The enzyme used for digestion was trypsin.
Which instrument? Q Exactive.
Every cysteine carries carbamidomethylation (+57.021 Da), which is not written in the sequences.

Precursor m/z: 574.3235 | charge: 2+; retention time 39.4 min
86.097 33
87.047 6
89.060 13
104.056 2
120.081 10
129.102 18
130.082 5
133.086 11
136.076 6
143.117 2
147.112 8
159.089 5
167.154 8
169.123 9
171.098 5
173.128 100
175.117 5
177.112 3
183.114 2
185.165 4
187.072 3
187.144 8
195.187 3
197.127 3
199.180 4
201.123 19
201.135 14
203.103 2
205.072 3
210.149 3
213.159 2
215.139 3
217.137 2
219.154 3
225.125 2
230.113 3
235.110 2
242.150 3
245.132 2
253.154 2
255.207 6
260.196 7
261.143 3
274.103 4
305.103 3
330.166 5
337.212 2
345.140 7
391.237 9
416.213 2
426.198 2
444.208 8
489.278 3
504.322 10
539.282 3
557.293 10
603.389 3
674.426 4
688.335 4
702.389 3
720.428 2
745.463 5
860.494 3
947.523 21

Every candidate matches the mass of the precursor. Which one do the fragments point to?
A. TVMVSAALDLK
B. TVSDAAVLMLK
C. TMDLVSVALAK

It's B: TVSDAAVLMLK. Counting the matched b and y ions gives 4 for A, 10 for B and 1 for C.

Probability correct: 99%
What each peak is:
mz,ion
173.128,a2
86.097,immonium L/I
947.523,y9
201.123,b2
129.102,y1-18
504.322,y4
391.237,y3
147.112,y1
345.140,int SDAA
260.196,y2
745.463,y7
274.103,int SDA
674.426,y6
185.165,int VL-28
242.150,int AAV
603.389,y5
860.494,y8
187.072,int DA
245.132,int LM
217.137,int LM-28
213.159,int VL
183.114,b2-18